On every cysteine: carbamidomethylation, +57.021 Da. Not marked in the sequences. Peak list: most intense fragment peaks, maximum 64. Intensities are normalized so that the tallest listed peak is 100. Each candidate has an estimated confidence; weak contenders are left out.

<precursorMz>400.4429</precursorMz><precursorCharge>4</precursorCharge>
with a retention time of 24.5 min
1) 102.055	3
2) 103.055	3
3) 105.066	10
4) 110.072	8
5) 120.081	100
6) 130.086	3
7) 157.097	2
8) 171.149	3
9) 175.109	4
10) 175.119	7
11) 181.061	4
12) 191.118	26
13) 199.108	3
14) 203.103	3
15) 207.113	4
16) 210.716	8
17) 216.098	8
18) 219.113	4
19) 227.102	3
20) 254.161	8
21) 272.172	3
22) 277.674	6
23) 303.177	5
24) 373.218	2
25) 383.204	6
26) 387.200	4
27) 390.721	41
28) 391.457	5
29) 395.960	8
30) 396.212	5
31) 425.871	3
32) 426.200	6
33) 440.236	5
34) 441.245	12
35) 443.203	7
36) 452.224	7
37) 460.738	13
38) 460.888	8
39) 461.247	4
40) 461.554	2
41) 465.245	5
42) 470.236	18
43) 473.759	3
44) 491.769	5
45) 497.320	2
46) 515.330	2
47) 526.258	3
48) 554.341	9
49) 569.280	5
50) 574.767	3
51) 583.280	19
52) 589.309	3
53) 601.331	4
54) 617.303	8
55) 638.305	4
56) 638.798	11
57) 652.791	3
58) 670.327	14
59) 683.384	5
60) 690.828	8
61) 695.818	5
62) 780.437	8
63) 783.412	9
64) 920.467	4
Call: AFSQNMHLTEHQR (high)
Elemental formula: C67H103N23O21S; Monoisotopic mass: 1597.7420 Da; Share of listed intensity explained: 53%; Protein: Endothelial zinc finger protein induced by tumor necrosis factor alpha (ZNF71, Q9NQZ8); Residues: 278-290; Protein's organism: Homo sapiens
Identified fragments: {"imm. E": 102.055, "imm. H": 110.072, "imm. F": 120.081, "y1": 175.119, "a2": 191.118, "int(SQ)": 216.098, "b2": 219.113, "y2": 303.177, "y6-H2O(2+)": 383.204, "y3": 440.236, "y7-NH3(2+)": 452.224, "y7(2+)": 460.738, "y11(3+)": 460.888, "y8(2+)": 526.258, "y4": 569.280, "y9-NH3(2+)": 574.767, "y9(2+)": 583.280, "y10-H2O(2+)": 638.305, "y10-NH3(2+)": 638.798, "y5": 670.327, "y11(2+)": 690.828, "y6": 783.412, "y7": 920.467}

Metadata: The analysed material came from Homo sapiens. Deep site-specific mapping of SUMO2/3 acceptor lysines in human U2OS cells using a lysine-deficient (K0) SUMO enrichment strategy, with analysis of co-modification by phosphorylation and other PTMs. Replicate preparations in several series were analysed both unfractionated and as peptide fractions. Sample conditions: strain: U2OS; material: cells; method: Q Exactive HF. Protease used: trypsin. Fragmentation by HCD.